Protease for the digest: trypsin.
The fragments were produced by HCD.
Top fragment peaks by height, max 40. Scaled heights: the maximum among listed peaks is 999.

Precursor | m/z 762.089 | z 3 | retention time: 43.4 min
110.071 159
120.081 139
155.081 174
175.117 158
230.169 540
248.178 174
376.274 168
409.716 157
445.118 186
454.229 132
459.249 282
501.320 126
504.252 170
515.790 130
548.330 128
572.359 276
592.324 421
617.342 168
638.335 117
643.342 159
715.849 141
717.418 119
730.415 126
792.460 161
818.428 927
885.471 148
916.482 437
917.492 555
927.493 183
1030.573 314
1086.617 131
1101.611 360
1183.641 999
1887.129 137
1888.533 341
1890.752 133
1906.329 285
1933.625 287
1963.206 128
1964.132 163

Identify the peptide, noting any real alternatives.
* [+229.1629]-TVAAMDVLAPGIGEIIGGSQR (0.90)

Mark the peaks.
y12 1183.641
b6 818.428
b7 917.492
cleaved tag 230.169
y9 916.482
y12^2 592.324
b9 1101.611
b8 1030.573
b4 572.359
PG internal 155.081
y5 504.252
y6 617.342
y1 175.117
PGIGE internal 454.229
b3 501.320
y7 730.415

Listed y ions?
y1, y5, y6, y7, y9 and y12.

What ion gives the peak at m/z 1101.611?
What appears at m/z 1101.611 is b9, namely the first 9 residues (TVAAMDVLA), charge 1+.

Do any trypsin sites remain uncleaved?
No missed sites.